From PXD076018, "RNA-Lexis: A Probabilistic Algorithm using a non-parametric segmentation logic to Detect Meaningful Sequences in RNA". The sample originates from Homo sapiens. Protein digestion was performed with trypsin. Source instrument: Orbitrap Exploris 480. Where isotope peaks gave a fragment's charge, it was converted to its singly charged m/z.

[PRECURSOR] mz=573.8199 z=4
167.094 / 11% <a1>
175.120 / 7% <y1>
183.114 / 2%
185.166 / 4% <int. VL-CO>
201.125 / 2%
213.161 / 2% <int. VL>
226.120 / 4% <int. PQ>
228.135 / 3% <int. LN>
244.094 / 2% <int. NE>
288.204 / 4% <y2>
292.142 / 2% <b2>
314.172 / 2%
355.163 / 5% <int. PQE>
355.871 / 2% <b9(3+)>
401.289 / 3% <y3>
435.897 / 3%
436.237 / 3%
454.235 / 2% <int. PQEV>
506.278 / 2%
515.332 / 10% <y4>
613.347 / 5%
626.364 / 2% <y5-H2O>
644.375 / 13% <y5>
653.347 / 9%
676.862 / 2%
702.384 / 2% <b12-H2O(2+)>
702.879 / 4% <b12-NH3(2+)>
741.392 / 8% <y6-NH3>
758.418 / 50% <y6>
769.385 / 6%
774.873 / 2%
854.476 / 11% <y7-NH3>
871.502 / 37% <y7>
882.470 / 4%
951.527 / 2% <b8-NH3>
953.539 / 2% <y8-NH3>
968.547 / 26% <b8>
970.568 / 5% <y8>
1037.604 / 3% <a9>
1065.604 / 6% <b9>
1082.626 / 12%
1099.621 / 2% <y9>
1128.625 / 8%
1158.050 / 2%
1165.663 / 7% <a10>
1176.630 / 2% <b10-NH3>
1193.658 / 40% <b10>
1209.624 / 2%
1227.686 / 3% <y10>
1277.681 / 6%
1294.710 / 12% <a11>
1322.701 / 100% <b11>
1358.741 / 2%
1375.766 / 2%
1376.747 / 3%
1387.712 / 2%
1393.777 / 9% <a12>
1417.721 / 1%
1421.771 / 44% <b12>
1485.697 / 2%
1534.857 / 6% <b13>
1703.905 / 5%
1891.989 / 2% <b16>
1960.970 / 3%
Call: (+57.02)-HPIKHQGLPQEVLNENLLR [leaning, 65%] / H(+57.02)PIKHQGLPQEVLNENLLR [doubtful, 5%]
The fragments leave the site open.
Measured neutral mass: 2291.250 Da